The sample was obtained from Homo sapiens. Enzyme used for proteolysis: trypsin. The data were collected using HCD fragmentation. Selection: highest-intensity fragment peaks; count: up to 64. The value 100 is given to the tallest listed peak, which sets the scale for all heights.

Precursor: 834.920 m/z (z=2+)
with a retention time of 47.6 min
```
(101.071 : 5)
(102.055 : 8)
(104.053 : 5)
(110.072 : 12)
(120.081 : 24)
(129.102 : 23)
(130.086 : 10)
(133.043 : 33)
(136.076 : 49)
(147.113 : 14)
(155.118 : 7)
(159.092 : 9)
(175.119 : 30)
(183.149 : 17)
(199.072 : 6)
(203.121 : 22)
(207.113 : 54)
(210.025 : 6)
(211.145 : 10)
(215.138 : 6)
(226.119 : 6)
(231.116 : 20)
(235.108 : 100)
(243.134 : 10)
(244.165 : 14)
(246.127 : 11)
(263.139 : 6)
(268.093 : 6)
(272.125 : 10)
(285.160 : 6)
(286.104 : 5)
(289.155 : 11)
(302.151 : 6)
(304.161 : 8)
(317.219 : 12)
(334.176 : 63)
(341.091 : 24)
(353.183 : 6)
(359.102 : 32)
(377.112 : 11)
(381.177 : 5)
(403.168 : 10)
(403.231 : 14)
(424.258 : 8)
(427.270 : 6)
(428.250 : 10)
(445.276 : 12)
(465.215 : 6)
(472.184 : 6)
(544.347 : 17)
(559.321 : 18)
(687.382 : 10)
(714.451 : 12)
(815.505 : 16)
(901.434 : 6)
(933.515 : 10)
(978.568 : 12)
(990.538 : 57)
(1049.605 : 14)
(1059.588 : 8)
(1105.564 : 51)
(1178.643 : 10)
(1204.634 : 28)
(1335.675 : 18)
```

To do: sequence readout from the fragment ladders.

The neutral mass is 1667.825 Da for the 2+ precursor at m/z 834.920.

y ladder from the C-terminus, baseline water + proton = 19.018:
y1 175.119: +156.101 = R
y2 304.161: +129.042 = E
y3 403.231: +99.070 = V
y(n) 559.321: +156.090 = a gap that could be R, or G + V
y(n) 687.382: +128.061 = Q
y(n) 933.515: +246.133 = a gap that could be F + V
y(n) 990.538: +57.023 = G
y(n) 1105.564: +115.026 = D
y(n) 1204.634: +99.070 = V
y(n) 1335.675: +131.041 = M
Remaining mass between the last y ion and MH+: 333.16 = a gap that could be F + W

b fragments, read from the N-terminus, starting with one proton (1.007):
b2 235.108: +234.101 = a gap that could be A + Y, or F + S, or H + P
b3 334.176: +99.068 = V
b4 465.215: +131.039 = M

The steps fix [234.101 Da]VMVDG[246.133 Da]Q[156.090 Da]VER, where a mass stands for residues that they leave open.

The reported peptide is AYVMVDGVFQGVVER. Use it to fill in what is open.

Gap 234.101 -> AY (234.100)
Gap 246.133 -> VF (246.137)
Gap 156.090 -> GV (156.090)
Its calculated mass is 1667.834 Da, and the precursor gives 1667.825.

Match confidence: 0.90
Annotation: 101.071: Q immonium, 102.055: E immonium, 104.053: M immonium, 120.081: F immonium, 136.076: Y immonium, 175.119: y1, 203.121: internal-VM-CO, 207.113: a2, 231.116: internal-VM, 235.108: b2, 263.139: internal-YV, 272.125: internal-VDG, 304.161: y2, 334.176: b3, 403.168: internal-MVDG, 403.231: y3, 465.215: b4, 559.321: y5, 687.382: y6, 933.515: y8, 990.538: y9, 1105.564: y10, 1204.634: y11, 1335.675: y12